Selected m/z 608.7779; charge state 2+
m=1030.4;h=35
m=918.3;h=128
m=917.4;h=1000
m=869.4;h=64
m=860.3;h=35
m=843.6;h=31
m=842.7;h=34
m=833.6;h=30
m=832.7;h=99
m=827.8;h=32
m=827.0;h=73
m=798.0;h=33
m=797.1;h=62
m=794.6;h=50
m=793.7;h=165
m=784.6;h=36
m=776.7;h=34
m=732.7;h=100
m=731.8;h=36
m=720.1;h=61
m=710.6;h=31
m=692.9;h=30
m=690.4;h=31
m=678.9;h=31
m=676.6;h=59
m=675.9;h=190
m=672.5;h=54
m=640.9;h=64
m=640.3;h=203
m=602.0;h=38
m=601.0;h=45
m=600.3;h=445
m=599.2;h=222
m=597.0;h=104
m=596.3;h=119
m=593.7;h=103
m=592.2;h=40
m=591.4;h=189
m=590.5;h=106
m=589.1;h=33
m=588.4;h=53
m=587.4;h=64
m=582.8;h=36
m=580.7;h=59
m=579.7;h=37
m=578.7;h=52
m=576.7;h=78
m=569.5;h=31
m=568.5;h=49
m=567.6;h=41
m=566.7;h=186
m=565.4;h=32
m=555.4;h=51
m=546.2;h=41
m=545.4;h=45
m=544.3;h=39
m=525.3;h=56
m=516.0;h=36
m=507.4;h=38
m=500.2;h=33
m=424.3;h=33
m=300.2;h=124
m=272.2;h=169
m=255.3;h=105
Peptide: WLGGMM(+15.99)TNYK
Certainty: 80%
Lower-ranked matches: WLGGM(+15.99)MTNYK - 15%
Too few site-determining ions to place the modification firmly.
Peak annotations (best match): a_2 at 272.2; b_2 at 300.2; y_3 at 424.3; y_4 at 525.3; b_5 at 545.4; y_5 at 672.5; y_7 at 860.3; y_8 at 917.4; y_8 isotope at 918.3; y_9 at 1030.4

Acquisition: Species in the dataset: Bathymodiolus thermophilus and Bathymodiolus azoricus. Conditions of this sample: material: gill tissue. Proteolysis was carried out with trypsin. Low-resolution MS/MS; allow 0.5 m/z on fragment masses.